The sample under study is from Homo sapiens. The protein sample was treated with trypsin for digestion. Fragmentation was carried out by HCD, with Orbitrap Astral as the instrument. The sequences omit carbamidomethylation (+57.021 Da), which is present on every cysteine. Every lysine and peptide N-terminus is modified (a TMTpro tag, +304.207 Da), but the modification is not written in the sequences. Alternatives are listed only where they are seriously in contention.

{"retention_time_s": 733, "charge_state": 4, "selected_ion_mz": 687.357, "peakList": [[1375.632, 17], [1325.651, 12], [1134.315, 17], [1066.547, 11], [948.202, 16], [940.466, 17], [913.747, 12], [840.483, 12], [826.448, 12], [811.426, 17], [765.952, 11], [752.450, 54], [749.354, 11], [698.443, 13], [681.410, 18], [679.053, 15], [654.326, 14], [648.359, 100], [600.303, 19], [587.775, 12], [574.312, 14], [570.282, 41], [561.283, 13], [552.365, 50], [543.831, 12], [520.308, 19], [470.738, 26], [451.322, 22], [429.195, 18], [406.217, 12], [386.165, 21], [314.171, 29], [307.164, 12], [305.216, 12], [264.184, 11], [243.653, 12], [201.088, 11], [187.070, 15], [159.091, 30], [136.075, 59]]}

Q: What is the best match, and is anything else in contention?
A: SQQYEQAADAELAWVAETK
ID confidence: firm, 99%

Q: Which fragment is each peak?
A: 136.075 = imm. Y, 159.091 = imm. W, 187.070 = internal-AD, 201.088 = internal-AE, 305.216 = whole tag, 314.171 = internal-AEL, 386.165 = internal-QAAD, 429.195 = internal-DAEL, 451.322 = y1, 520.308 = b2, 552.365 = y2, 648.359 = b3, 681.410 = y3, 752.450 = y4, 811.426 = b4, 940.466 = b5, 1325.651 = b9

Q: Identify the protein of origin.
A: Microtubule-actin cross-linking factor 1, isoforms 6/7 (MACF1, O94854), residues 1800 to 1818.

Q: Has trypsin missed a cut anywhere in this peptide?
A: No missed cleavages.